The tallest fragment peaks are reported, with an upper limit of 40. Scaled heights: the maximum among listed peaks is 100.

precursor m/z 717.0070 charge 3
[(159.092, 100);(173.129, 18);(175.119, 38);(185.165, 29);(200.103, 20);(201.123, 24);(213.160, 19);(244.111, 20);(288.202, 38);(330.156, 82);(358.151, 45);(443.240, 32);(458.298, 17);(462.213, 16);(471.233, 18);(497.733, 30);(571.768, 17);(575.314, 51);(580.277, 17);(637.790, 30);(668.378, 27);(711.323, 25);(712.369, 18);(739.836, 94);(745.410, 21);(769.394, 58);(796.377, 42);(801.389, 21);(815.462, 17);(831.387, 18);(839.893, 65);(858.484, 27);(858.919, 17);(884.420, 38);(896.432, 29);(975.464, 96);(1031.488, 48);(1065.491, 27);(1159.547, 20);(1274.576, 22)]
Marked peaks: 175.119: y1 +R; 288.202: y2 +L; 575.314: y5 +GTE; 712.369: y6 +H; 769.394: y7 +G; 884.420: y8 +D; 1031.488: y9 +F; 1159.547: y10 +Q; 580.277: y10++; 1274.576: y11 +D; 637.790: y11++; 711.323: y12++ +F; 739.836: y13++ +G; 796.377: y14++ +L; 839.893: y15++ +S; 896.432: y16++ +L; 358.151: b4; 471.233: b5 +L; 571.768: y10-NH3++; 831.387: y15-NH3++; 330.156: a4; 443.240: a5; 173.129: int LS-CO; 201.123: int LS; 159.092: imm. W
Candidate: GGGWLSLGFDQFDGHGTELR - very high
Precursor error: -1.5 ppm
Explained intensity: 71%
Backbone bonds with an ion: 14 of 19
Protein: Lipid A biosynthesis acyltransferase (Pden_1273, A1B1I4)
Precursor neutral mass: 2147.999 Da
Order not shown by the fragments: G1-W4, G16-E18

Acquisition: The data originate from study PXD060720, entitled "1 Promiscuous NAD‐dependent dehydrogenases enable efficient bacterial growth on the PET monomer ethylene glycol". The sample was sourced from Paracoccus denitrificans SD1. Conditions of this sample: material: cells. Protein cleavage by trypsin. Measured on Orbitrap Exploris 480 (HCD).